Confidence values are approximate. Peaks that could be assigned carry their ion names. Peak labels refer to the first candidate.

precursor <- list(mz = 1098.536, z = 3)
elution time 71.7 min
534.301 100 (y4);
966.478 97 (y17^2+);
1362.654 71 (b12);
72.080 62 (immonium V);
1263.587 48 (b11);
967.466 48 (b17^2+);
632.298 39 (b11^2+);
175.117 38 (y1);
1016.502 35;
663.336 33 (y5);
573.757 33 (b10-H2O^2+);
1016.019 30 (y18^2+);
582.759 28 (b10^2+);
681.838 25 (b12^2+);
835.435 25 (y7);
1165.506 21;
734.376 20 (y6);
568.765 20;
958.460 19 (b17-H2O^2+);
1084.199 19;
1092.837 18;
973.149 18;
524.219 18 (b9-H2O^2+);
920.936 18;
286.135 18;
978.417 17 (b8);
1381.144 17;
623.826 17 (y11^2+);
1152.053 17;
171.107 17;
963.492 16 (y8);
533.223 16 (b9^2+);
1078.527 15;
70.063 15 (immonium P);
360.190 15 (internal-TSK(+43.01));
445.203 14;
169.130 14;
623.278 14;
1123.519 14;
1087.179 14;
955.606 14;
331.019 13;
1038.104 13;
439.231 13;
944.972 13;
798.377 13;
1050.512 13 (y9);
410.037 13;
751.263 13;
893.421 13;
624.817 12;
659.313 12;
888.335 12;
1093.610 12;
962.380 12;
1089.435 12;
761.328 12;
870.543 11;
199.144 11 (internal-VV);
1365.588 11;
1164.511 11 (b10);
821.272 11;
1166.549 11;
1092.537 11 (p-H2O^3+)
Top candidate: FDDRTDEVSVVVPTSK(+43.01)DNPVSQTAEPVYR 0.90
Formula: C141H221N39O52; Calculated monoisotopic mass: 3292.5848 Da; Matched intensity: 62%; Organism: Haloferax mediterranei

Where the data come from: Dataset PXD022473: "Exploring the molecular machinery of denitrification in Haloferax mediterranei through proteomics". The sample was sourced from Haloferax mediterranei ATCC 33500. Experimental condition: strain: R-4 (ATCC 33500); material: membrane fraction (detergent micelles); genotype: wild type; treatment: anaerobic with 50 mM nitrate (denitrifying); time: 6 days anaerobic incubation; medium: 20% salt water with 0.5% yeast extract; extract: Triton X-100 solubilised membrane proteins; method: reversed-phase peptide LC, positive ESI QTOF, Auto MS/MS. Proteins were cut into peptides with trypsin. Fragmentation was carried out by CID.